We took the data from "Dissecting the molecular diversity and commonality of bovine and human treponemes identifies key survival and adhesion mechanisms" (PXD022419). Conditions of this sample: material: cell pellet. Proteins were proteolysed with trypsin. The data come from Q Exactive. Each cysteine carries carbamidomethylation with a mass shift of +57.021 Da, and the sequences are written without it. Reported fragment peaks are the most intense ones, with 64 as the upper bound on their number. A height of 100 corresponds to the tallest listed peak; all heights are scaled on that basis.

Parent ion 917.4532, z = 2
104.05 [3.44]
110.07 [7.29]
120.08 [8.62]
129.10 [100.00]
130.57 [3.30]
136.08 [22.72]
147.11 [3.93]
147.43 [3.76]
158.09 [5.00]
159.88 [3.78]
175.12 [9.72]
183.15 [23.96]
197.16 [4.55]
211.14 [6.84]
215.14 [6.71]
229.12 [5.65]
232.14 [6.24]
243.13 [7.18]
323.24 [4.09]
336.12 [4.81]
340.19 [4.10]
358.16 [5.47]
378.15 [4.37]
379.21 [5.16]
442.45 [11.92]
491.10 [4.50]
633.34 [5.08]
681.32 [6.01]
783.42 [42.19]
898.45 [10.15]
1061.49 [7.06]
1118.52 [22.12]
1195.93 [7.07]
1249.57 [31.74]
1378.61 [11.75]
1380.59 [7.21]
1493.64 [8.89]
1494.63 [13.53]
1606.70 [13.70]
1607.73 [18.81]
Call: KVLDEMGYDYIQFGR
Confidence in the match: 0.99
Theoretical neutral mass: 1832.8767 Da
Precursor mass error: +8.2 ppm
Intensity explained: 49%
Bond coverage: 11 of 14
Measured neutral mass: 1832.892 Da
Peak assignments:
104.05  imm M
120.08  imm F
136.08  imm Y
158.09  y1-NH3+
175.12  y1+
211.14  b2-NH3+
229.12  int(LD)
232.14  y2+
323.24  b3-H2O+
336.12  int(GYD)
358.16  int(LDE)
379.21  y3+
783.42  y6+
898.45  y7+
1061.49  y8+
1118.52  y9+
1249.57  y10+
1378.61  y11+
1493.64  y12+
1606.70  y13+